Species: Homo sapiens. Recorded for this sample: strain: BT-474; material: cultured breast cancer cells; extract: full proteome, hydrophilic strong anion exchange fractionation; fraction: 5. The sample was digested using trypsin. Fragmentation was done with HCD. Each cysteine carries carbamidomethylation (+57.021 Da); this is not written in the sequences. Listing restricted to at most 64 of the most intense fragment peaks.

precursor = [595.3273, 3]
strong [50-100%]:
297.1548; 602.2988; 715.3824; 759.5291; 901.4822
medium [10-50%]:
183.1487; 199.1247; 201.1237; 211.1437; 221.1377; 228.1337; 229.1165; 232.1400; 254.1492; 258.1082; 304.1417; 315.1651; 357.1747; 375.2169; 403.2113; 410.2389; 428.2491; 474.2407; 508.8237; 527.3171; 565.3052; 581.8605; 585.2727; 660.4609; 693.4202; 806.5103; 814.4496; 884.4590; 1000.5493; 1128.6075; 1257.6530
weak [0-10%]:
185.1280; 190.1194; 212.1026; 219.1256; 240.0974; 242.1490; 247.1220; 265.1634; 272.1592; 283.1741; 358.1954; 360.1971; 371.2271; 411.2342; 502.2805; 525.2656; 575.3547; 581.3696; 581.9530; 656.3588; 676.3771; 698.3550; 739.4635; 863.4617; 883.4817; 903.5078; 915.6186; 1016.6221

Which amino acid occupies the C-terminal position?
Arginine, symbol R.

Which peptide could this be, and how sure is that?
[Carbamyl]-LASIVEQVSVLQNQGR
Match confidence: 99%

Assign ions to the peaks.
internal SI	201.12
b2	228.13
internal VE	229.12
y2	232.14
internal EQ-H2O	240.10
internal LQ	242.15
internal ASI-H2O	254.15
internal EQ	258.11
internal ASI	272.16
b3-H2O	297.15
b3	315.17
internal VEQ	357.17
y6^2+	358.20
y3	360.20
internal ASIV	371.23
b4-H2O	410.24
b4	428.25
y4	474.24
b5	527.32
y5-NH3	585.27
y5	602.30
b6	656.36
y6-NH3	698.36
y6	715.38
y7	814.45
b8	883.48
y8-NH3	884.46
y8	901.48
y9	1000.55
y10	1128.61
y11	1257.65